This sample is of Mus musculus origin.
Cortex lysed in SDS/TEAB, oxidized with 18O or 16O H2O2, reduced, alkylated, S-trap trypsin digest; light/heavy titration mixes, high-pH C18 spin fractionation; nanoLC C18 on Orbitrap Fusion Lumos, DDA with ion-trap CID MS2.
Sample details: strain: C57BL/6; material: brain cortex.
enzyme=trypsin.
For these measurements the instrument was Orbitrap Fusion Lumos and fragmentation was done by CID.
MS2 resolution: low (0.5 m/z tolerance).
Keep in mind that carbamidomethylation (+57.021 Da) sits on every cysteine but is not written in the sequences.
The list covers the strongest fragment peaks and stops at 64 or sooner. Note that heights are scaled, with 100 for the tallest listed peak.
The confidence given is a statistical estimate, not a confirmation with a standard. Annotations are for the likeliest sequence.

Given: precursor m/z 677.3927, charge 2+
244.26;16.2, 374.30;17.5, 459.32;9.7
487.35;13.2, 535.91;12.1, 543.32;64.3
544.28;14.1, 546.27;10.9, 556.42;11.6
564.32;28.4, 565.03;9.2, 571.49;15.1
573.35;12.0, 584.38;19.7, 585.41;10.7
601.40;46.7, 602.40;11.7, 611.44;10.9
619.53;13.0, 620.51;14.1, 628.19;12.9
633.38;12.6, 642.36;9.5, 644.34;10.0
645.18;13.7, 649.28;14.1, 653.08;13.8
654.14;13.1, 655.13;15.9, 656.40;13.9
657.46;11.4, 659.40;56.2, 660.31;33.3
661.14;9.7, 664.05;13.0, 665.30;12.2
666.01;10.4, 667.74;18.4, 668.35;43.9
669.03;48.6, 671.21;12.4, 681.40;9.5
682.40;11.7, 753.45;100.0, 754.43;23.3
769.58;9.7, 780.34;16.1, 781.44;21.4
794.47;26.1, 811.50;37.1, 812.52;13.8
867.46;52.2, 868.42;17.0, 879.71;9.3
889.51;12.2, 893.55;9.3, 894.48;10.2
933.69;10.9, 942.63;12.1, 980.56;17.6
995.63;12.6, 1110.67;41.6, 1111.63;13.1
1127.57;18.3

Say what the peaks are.
244.26	y(2)
374.30	b(3)
459.32	a(4)
487.35	b(4)
543.32	y(5)
544.28	y(5) iso1
564.32	y(10)++
573.35	a(5)
584.38	b(5)-NH3
601.40	b(5)
602.40	b(5) iso1
656.40	y(6)
668.35	p-H2O++
681.40	b(6)-NH3
753.45	y(7)
754.43	y(7) iso1
794.47	b(7)-NH3
811.50	b(7)
812.52	b(7) iso1
867.46	y(8)
868.42	y(8) iso1
980.56	y(9)
995.63	b(9)
1110.67	b(10)
1111.63	b(10) iso1
1127.57	y(10)

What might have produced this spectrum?
1. ILFLNPIPSDPK - 99%

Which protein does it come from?
Thyrotropin-releasing hormone receptor (Trhr, P21761), residues 217 to 228.

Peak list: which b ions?
b3, b4, b5, b7, b9 and b10.

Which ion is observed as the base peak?
The peak at m/z 753.45 comes from y(7), that is, the last 7 residues (PIPSDPK), charge 1+.